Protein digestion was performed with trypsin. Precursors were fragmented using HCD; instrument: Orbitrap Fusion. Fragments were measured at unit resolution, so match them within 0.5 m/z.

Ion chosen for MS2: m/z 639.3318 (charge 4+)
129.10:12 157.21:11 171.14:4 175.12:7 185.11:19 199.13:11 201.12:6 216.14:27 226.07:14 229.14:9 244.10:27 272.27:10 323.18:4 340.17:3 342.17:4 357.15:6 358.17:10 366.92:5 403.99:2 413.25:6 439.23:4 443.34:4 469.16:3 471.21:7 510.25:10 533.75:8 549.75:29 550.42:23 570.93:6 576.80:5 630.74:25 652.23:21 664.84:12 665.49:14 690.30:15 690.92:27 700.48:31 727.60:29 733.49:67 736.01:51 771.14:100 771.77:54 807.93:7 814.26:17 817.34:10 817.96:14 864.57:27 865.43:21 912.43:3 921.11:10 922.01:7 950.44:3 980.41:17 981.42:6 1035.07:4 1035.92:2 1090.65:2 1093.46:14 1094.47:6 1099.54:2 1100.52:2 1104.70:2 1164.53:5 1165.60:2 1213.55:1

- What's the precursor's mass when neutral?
  Mass (neutral) 2553.298 Da, computed as (m/z − 1.00728) × 4.

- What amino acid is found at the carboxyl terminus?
  R, arginine.

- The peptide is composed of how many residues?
  The peptide has 22 residues.

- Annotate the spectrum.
  175.12 is y1; 549.75 is y9 2+; 700.48 is y12 2+; 736.01 is y13 2+; 864.57 is y15 2+; 576.80 is y15 3+; 921.11 is y16 2+; 652.23 is y17 3+; 733.49 is y19 3+; 771.14 is y20 3+; 814.26 is y21 3+; 244.10 is b2; 357.15 is b3; 157.21 is y1-H2O; 226.07 is b2-H2O; 340.17 is b3-NH3; 950.44 is b17-H2O 2+; 216.14 is a2; 664.84 is y11 2+ or b12 2+

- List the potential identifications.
    NELEDLLEKAATEPAHRPAFFR (high, 99%)